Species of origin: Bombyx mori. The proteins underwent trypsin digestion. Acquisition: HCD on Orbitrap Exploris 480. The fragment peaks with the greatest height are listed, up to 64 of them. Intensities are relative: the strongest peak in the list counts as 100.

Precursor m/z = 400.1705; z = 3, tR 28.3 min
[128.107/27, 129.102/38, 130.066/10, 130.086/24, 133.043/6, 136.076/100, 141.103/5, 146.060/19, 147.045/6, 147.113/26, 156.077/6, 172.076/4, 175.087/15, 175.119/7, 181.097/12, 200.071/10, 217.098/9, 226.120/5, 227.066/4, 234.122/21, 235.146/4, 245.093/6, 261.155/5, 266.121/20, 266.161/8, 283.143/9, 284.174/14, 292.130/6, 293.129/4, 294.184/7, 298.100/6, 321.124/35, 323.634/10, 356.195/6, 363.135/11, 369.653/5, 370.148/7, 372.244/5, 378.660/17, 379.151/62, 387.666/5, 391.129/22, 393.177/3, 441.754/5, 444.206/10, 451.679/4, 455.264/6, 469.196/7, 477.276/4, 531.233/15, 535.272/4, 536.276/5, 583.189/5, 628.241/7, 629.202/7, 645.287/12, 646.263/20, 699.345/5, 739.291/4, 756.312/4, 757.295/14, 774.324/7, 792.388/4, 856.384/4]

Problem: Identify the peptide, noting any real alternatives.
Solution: NFYQDSC(+57.02)HK
Probability: 99%
Other possibilities: none

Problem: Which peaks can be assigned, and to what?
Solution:
- 129.10: y1-H2O
- 130.09: y1-NH3
- 133.04: imm C(cam)
- 136.08: imm Y
- 147.11: y1
- 234.12: a2
- 245.09: b2-NH3
- 266.12: y4^2
- 266.16: y2-H2O
- 284.17: y2
- 292.13: YQ internal
- 298.10: C(+57.02)H internal
- 323.63: y5^2
- 378.66: y6-H2O^2
- 379.15: y6-NH3^2
- 387.67: y6^2
- 444.21: y3
- 469.20: y7^2
- 531.23: y4
- 628.24: y5-H2O
- 646.26: y5
- 756.31: y6-H2O
- 757.30: y6-NH3
- 774.32: y6

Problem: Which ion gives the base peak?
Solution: m/z: 136.076 | Ion: imm Y | Description: the immonium ion of tyrosine

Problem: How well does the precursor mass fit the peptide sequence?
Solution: Computed m/z 400.1697, giving +2.0 ppm error.

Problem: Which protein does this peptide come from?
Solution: Vitellogenin (VG, Q27309), residues 1323 to 1331; the same sequence is also encoded elsewhere (other genes: 1).

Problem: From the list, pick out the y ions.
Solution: y1, y2, y3, y4, y5, y6 and y7.